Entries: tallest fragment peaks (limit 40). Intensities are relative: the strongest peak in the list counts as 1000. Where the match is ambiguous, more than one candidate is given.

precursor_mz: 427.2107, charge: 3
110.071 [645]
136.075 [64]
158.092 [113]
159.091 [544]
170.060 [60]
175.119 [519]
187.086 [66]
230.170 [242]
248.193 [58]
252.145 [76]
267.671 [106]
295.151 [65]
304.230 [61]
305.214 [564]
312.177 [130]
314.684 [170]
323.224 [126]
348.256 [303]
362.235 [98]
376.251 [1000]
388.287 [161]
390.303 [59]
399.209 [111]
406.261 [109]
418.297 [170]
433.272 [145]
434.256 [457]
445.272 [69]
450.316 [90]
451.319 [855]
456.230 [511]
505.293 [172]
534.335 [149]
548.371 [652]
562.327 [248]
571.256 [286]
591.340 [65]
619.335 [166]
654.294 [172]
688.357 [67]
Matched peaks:
175.119 → y1
312.177 → y2
399.209 → y3
456.230 → y4
571.256 → y5
376.251 → b1
562.327 → b2
158.092 → y1-NH3
295.151 → y2-NH3
654.294 → y6-CH4SO
348.256 → a1
534.335 → a2
110.071 → imm H
159.091 → imm W
305.214 → intact tag
Best hit: (tmtpro)-AWM(ox)DGSHR
Est. probability: 99%
Could also be: -
Formula: C48[13C]7H83N15[15N]2O16S
Monoisotopic mass: 1278.6100 Da
Precursor mass error: +0.2 ppm
Bond coverage: 7 of 7
Observed mass: 1278.610 Da

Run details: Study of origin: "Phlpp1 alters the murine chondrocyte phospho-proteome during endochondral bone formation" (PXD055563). Material from Mus musculus was analysed. Sample conditions: material: chondrocytes; extract: total protein (unenriched); fraction: 12. The protease here was trypsin. Data were collected on Orbitrap Fusion Lumos.